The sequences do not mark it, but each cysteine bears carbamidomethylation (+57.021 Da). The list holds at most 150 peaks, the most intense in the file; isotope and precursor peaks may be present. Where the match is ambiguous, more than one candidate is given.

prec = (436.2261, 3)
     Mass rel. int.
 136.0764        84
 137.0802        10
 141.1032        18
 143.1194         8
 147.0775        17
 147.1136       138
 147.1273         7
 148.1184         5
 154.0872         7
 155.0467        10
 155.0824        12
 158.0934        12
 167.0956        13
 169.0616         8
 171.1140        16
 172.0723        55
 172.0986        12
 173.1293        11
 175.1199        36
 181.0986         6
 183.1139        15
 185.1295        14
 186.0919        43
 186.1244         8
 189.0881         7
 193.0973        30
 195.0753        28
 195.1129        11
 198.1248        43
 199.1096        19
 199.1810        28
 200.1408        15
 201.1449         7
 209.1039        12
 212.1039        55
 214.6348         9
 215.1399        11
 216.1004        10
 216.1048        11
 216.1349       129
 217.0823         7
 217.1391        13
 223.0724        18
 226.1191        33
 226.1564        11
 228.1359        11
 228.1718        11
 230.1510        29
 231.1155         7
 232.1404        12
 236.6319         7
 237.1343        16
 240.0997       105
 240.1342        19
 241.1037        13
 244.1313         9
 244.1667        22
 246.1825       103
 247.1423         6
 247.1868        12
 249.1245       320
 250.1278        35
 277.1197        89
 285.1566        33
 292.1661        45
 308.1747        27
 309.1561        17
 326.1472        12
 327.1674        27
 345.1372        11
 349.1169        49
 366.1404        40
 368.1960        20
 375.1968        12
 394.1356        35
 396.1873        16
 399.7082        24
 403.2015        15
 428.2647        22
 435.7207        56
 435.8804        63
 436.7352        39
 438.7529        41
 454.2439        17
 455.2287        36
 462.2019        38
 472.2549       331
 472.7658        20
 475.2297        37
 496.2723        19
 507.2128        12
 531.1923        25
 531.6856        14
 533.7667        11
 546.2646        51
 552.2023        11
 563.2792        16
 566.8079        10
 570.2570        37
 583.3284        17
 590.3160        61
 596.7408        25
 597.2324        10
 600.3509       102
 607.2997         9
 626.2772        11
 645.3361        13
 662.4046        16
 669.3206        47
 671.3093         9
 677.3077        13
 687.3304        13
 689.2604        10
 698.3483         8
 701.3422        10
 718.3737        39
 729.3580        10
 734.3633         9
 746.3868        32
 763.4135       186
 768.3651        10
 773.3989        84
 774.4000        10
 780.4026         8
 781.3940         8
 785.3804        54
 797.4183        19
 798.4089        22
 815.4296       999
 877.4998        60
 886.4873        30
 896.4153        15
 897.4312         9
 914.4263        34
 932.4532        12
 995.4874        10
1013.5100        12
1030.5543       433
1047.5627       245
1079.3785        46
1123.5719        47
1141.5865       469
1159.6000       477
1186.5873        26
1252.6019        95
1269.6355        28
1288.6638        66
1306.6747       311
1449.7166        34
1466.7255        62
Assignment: FESKPQSQEVK (99%)
Elemental formula: C57H91N15O20 | Calculated monoisotopic mass: 1305.6565 Da | Precursor error: -0.0 ppm | Explained intensity: 52% | Bond coverage: 8 of 10 | Species: Homo sapiens | Residues the ladder does not order: S3-K4, S7-Q8
Peak annotations:
- y_1, 147.11
- y_2, 246.18
- y_5, 590.32
- y_6, 718.37
- y_7, 815.43
- y_9, 1030.55
- y_10, 1159.60
- b_2, 277.12
- b_8, 932.45
- y_2-H2O, 228.17
- y_7-H2O, 797.42
- y_7-NH3, 798.41
- y_7-NH3 2+, 399.71
- y_10-H2O, 1141.59
- a_2, 249.12
- prec, 1306.67
- internal-ES-CO, 189.09
- internal-PQ-CO, 198.12
- internal-QS, 216.10
- internal-SK, 216.13
- internal-ES, 217.08
- internal-PQ, 226.12
- internal-KP, 226.16
- internal-PQSQE, 570.26
- internal-PQSQEV, 669.32
- y_1 isotope, 148.12
- internal-SK isotope, 217.14
- y_2 isotope, 247.19
- a_2 isotope, 250.13

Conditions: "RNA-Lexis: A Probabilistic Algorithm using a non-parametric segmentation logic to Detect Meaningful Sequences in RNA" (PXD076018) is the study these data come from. Origin (species): Homo sapiens. The proteins were cleaved with trypsin. The data come from Orbitrap Exploris 480. Processing: isotope clusters collapsed and converted to charge 1; other peaks left as measured.